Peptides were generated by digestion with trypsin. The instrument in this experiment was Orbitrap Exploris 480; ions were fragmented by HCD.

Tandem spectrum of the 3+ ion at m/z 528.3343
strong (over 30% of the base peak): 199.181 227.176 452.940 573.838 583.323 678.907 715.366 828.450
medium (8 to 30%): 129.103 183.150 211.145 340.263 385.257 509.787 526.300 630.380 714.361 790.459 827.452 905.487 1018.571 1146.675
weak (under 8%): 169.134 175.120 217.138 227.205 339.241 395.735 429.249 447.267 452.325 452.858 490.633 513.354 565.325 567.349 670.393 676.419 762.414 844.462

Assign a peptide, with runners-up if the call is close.
1. LIPIKLDNYKPLR, 0.90

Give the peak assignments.
- y1, 175.12
- internal IP-CO, 183.15
- a2, 199.18
- internal IP, 211.15
- b2, 227.18
- internal PIK, 339.24
- y3, 385.26
- y6 2+, 395.74
- internal IPIK, 452.33
- y11 3+, 452.94
- y12 3+, 490.63
- y8 2+, 509.79
- y4, 513.35
- y9-NH3 2+, 565.33
- internal PIKLD, 567.35
- y9 2+, 573.84
- y10 2+, 630.38
- y11-NH3 2+, 670.39
- y5, 676.42
- y11 2+, 678.91
- y6, 790.46
- y7, 905.49
- y8, 1018.57
- y9, 1146.68
Apparently also in the isolation window: LLIMGPPGAGK, charge 2, m/z 527.31; its peaks: b3 340.26, y5 429.25, y6 526.30, y7 583.32, y8 714.36, y9 827.45